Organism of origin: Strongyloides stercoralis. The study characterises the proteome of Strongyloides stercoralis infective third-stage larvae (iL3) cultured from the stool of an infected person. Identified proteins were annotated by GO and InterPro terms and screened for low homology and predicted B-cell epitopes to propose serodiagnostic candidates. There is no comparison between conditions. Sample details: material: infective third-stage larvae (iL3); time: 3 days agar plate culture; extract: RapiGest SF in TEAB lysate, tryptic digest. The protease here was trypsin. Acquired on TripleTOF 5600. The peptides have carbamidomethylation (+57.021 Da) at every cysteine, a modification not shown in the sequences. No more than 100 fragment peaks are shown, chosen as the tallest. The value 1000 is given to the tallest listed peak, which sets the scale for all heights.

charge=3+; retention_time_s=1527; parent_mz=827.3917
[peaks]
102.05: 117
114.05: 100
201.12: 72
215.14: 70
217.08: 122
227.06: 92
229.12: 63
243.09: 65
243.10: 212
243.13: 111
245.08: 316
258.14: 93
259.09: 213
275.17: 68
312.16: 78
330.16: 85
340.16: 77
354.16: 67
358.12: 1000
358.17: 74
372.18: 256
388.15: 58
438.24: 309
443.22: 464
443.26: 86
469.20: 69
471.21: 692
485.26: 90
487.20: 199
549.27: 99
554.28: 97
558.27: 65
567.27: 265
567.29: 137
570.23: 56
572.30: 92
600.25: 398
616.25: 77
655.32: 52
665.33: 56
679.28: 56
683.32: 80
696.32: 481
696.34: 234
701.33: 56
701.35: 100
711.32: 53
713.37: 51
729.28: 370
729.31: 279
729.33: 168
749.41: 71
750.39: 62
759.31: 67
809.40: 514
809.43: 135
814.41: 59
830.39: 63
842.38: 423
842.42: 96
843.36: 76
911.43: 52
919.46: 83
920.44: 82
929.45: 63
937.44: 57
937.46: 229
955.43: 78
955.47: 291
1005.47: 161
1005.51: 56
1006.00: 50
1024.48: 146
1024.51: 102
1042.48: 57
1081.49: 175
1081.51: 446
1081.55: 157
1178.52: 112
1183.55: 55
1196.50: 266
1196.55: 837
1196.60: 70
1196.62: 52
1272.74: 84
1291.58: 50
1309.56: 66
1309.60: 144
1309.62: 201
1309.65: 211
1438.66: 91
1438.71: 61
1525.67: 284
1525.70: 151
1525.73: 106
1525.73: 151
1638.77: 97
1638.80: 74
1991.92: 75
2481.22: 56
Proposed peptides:
* [Acetyl]-AEDIEEILSEIDGSQIEEYQK [99%]
Modifications: acetylation on the N-terminus
Chemical formula: C106H166N24O44
Calculated monoisotopic mass: 2479.1490 Da
Error: +1.7 ppm
Share of listed intensity explained: 63%
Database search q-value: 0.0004
Peak identities:
| m/z | ion |
|---|---|
| 275.17 | y2 |
| 438.24 | y3 |
| 567.27 | y4 |
| 696.32 | y5 |
| 809.40 | y6 |
| 937.46 | y7 |
| 1024.48 | y8 |
| 1081.51 | y9 |
| 1196.55 | y10 |
| 1309.62 | y11 |
| 655.32 | y11 2+ |
| 1438.66 | y12 |
| 1525.70 | y13 |
| 1638.80 | y14 |
| 1005.47 | y17 2+ |
| 114.05 | b1 |
| 243.10 | b2 |
| 358.12 | b3 |
| 471.21 | b4 |
| 600.25 | b5 |
| 729.28 | b6 |
| 842.38 | b7 |
| 955.47 | b8 |
| 1042.48 | b9 |
| 258.14 | y2-NH3 |
| 549.27 | y4-H2O |
| 679.28 | y5-NH3 |
| 340.16 | y5-NH3 2+ |
| 919.46 | y7-H2O |
| 920.44 | y7-NH3 |
| 1178.52 | y10-H2O |
| 711.32 | y12-NH3 2+ |
| 1991.92 | y17-H2O |
| 217.08 | internal SE |
| 227.06 | internal ED-H2O |
| 243.13 | internal IE |
| 245.08 | internal ED |
| 259.09 | internal EE |
| 354.16 | internal IEE-H2O |
| 372.18 | internal IEE |
| 388.15 | internal DGSQ |
| 485.26 | internal IEEI |
| 487.20 | internal EDIE |
| 102.05 | immonium E |